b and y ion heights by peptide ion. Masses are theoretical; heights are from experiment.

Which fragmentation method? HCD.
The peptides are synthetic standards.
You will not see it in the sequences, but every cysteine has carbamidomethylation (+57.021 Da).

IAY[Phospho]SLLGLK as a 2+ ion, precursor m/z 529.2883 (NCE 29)
147.113(8) = y1
185.128(18) = b2
260.197(3) = y2
317.218(16) = y3
428.158(5) = b3
430.302(8) = y4
472.746(21) = y8 2+
515.190(5) = b4
543.386(4) = y5
628.274(3) = b5
630.419(12) = y6
741.358(1) = b6
798.380(5) = b7
873.448(67) = y7
944.485(100) = y8

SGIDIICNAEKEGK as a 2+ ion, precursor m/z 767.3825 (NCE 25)
145.061(2) = b2
147.113(8) = y1
204.134(39) = y2
258.145(13) = b3
333.177(18) = y3
373.172(72) = b4
461.272(23) = y4
468.216(1) = y8 2+
486.256(57) = b5
524.758(6) = y9 2+
581.300(27) = y10 2+
590.314(10) = y5
599.340(21) = b6
638.814(52) = y11 2+
661.352(11) = y6
694.330(2) = b13 2+
695.356(20) = y12 2+
723.867(8) = y13 2+
759.371(25) = b7
775.394(26) = y7
873.413(2) = b8
935.425(100) = y8
944.451(6) = b9
1048.509(90) = y9
1073.493(12) = b10
1161.593(20) = y10
1201.588(5) = b11
1276.620(24) = y11
1330.631(24) = b12
1387.652(7) = b13

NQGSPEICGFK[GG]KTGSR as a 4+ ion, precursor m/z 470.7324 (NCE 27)
175.119(2) = y1
243.109(10) = b2
300.130(2) = b3
313.179(1) = y7 3+
319.172(5) = y3
385.529(11) = y9 3+
387.162(14) = b4
395.730(6) = y6 2+
420.220(9) = y4
423.224(5) = y10 3+
469.264(9) = y7 2+
484.215(4) = b5
497.775(55) = y8 2+
498.589(51) = y12 3+
527.600(4) = y13 3+
548.315(8) = y5
569.270(12) = b15 3+
577.790(100) = y9 2+
613.258(21) = b6
634.332(29) = y10 2+
698.854(5) = y11 2+
726.342(4) = b7
747.380(11) = y12 2+
790.453(3) = y6
994.543(1) = y8

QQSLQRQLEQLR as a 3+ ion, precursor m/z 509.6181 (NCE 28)
175.119(4) = y1
257.124(4) = b2
288.203(2) = y2
371.204(3) = b6 2+
416.262(10) = y3
471.778(27) = y7 2+
535.807(57) = y8 2+
545.304(22) = y4
592.349(22) = y9 2+
635.865(100) = y10 2+
658.388(10) = y5
699.894(10) = y11 2+
786.447(3) = y6

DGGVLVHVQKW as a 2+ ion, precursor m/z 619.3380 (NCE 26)
173.056(10) = b2
205.097(49) = y1
230.077(56) = b3
329.146(85) = b4
333.192(83) = y2
349.193(3) = y5 2+
398.727(3) = y6 2+
442.230(69) = b5
453.246(3) = b9 2+
455.269(19) = y7 2+
461.251(32) = y3
504.803(14) = y8 2+
517.293(43) = b10 2+
533.314(33) = y9 2+
541.298(33) = b6
560.319(35) = y4
561.825(71) = y10 2+
678.357(38) = b7
697.378(100) = y5
777.425(48) = b8
796.446(65) = y6
905.484(80) = b9
909.531(82) = y7
1008.599(5) = y8
1033.579(35) = b10
1065.620(2) = y9

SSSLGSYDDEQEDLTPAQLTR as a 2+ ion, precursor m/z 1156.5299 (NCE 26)
175.119(4) = y1
262.103(3) = b3
276.167(9) = y2
375.187(2) = b4
389.251(10) = y3
432.209(2) = b5
517.309(7) = y4
588.346(2) = y5
682.304(1) = b7
685.399(100) = y6
786.447(28) = y7
797.331(3) = b8
899.531(10) = y8
912.358(3) = b9
1014.558(15) = y9
1025.982(2) = y18 2+
1041.401(2) = b10
1069.498(2) = y19 2+
1143.600(12) = y10
1169.459(2) = b11
1271.659(8) = y11
1298.502(2) = b12
1400.702(5) = y12
1413.529(2) = b13
1515.729(6) = y13
1526.613(2) = b14
1627.661(4) = b15
1630.755(9) = y14
1793.819(4) = y15
1880.851(1) = y16
1937.872(4) = y17

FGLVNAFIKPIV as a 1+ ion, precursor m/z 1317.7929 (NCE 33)
205.097(10) = b2
318.181(100) = b3
328.223(62) = y3
417.250(29) = b4
456.318(84) = y4
531.293(22) = b5
602.330(84) = b6
749.398(56) = b7
862.482(20) = b8
1087.630(16) = b10
1200.714(10) = b11

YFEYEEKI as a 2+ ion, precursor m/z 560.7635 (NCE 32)
132.102(25) = y1
260.197(81) = y2
311.139(64) = b2
389.239(42) = y3
440.182(36) = b3
518.282(22) = y4
681.345(62) = y5
810.388(100) = y6
957.456(57) = y7

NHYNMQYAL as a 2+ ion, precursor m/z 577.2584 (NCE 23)
132.102(21) = y1
203.139(38) = y2
366.202(11) = y3
394.661(31) = b6 2+
476.193(59) = b7 2+
511.711(23) = b8 2+
529.215(7) = b4
660.256(12) = b5
788.314(100) = b6
951.378(71) = b7
1022.415(28) = b8

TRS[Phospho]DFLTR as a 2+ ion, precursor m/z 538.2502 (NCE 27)
175.119(56) = y1
258.156(26) = b2
276.167(25) = y2
389.251(26) = y3
425.154(18) = b3
487.726(10) = y7 2+
536.319(100) = y4
540.181(70) = b4
651.346(39) = y5
687.250(26) = b5
800.334(33) = b6
818.344(25) = y6
901.382(11) = b7

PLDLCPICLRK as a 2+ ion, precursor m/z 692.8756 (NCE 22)
147.113(4) = y1
211.144(14) = b2
303.214(7) = y2
326.171(40) = b3
416.298(5) = y3
439.255(29) = b4
530.294(18) = y8 2+
576.329(11) = y4
587.807(47) = y9 2+
599.286(49) = b5
619.823(13) = b10 2+
644.349(19) = y10 2+
786.465(100) = y6
809.423(7) = b7
946.496(47) = y7
1059.580(20) = y8
1082.537(2) = b9
1174.607(26) = y9
1287.691(3) = y10